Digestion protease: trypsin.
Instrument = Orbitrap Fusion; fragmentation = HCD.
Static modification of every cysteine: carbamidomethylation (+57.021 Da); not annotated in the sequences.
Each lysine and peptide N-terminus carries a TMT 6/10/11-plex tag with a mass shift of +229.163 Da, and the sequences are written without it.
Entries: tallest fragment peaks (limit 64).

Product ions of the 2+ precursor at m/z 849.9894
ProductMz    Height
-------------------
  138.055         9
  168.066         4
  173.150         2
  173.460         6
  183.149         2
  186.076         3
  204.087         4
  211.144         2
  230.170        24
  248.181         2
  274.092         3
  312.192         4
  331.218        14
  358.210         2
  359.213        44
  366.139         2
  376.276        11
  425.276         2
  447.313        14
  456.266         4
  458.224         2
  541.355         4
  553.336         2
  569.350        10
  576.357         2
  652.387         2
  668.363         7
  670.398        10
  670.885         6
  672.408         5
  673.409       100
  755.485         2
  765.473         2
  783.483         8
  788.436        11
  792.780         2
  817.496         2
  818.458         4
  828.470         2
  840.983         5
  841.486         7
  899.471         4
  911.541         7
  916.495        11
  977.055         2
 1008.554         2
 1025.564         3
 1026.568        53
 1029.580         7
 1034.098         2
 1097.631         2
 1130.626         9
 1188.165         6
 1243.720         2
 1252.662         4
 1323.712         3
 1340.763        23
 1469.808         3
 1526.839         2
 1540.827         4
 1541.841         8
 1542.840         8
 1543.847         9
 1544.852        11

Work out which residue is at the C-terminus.
Lysine, written K.

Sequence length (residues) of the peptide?
The peptide is 11 residues long.

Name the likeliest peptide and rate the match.
  EPITLQDPEAK: 0.99

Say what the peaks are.
183.149 int PI-CO
211.144 int PI
230.170 intact tag
312.192 int PIT
331.218 a1+
359.213 b1+
376.276 y1+
425.276 int PITL
447.313 y2+
456.266 b2+
458.224 int TLQD
541.355 a3+
553.336 int PITLQ
569.350 b3+
576.357 y3+
652.387 b4-H2O+
668.363 int PITLQD
670.398 b4+
670.885 y10++
673.409 y4+
755.485 a5+
765.473 b5-H2O+
783.483 b5+
788.436 y5+
840.983 precursor-H2O++
841.486 precursor-H2O++ 13C
899.471 y6-NH3+
911.541 b6+
916.495 y6+
1008.554 b7-H2O+
1026.568 b7+
1029.580 y7+
1130.626 y8+
1243.720 y9+
1252.662 b9+
1323.712 b10+
1340.763 y10+